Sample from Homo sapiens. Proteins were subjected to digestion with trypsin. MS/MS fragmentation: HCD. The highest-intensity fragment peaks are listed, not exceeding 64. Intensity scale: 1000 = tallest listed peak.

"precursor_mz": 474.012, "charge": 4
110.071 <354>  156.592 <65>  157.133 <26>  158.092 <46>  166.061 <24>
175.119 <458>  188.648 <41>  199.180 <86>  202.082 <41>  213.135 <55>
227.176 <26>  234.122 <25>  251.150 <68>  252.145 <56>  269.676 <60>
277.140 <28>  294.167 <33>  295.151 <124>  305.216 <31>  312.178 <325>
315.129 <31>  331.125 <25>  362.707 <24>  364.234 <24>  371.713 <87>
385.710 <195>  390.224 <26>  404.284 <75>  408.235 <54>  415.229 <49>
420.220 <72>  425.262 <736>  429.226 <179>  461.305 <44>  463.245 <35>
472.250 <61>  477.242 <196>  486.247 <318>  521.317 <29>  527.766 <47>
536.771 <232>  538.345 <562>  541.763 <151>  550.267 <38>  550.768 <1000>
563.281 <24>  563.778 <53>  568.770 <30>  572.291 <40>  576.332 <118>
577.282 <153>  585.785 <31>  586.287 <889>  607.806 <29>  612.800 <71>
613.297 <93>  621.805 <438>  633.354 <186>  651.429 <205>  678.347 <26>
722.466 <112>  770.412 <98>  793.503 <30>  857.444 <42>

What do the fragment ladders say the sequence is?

The precursor m/z of 474.012 at charge 4+ translates to a neutral mass of 1892.019 Da.

Take water plus a proton (19.018) as the start and read the y series from the C-terminus:
y1 175.119: +156.101 = R
y2 312.178: +137.059 = H
y3 425.262: +113.084 = L/I
y4 538.345: +113.083 = L/I
y5 651.429: +113.084 = L/I
y6 722.466: +71.037 = A
y7 793.503: +71.037 = A
From the final y ion to the full peptide (MH+): 1099.52 = unidentified residues

Stepping through the b ions from the N-terminus, beginning from a proton (1.007):
b1 404.284: +403.277 = V with the terminal +304.21
b2 461.305: +57.021 = G
b3 576.332: +115.027 = possibly D
b4 633.354: +57.022 = G
b5 770.412: +137.058 = H
b6 857.444: +87.032 = S

Between the cleavages of b 857.444 and y 793.503, by the precursor mass: 243.09 = a gap consistent with D + Q, or E + N, or G + W

These singly charged ions give only part of the sequence: (tmtpro)-VG(115.027 Da)GHS(243.09 Da)AALLLHR. Leu and Ile weigh the same, so both are written L.

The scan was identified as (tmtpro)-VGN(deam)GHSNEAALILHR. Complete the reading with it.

Gap 115.027 -> N(deam) (115.027)
Gap 243.09 -> NE (243.086)
The peptide's calculated mass is 1892.019 Da.

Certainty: 99%
Assigned peaks: 550.768 b8(2+), 586.287 b9(2+), 425.262 y3, 538.345 y4, 175.119 y1, 621.805 b10(2+), 110.071 immonium H, 312.178 y2, 486.247 b7(2+), 651.429 y5, 477.242 b7-18(2+), 385.710 b5(2+), 633.354 b4, 429.226 b6(2+), 577.282 b9-18(2+), 541.763 b8-18(2+), 295.151 y2-17, 576.332 b3, 722.466 y6, 770.412 b5, 613.297 b10-17(2+), 199.180 internal-LI-28, 404.284 b1, 420.220 b6-18(2+), 612.800 b10-18(2+), 251.150 internal-LH, 156.592 y2(2+), 269.676 y4(2+), 213.135 y3(2+), 408.235 y3-17, 158.092 y1-17, 461.305 b2, 857.444 b6, 202.082 internal-SN, 294.167 y2-18, 315.129 internal-NEA, 305.216 tag ion, 793.503 y7, 521.317 y4-17, 678.347 b11(2+), 227.176 internal-LI, 331.125 internal-SNE, 364.234 internal-ILH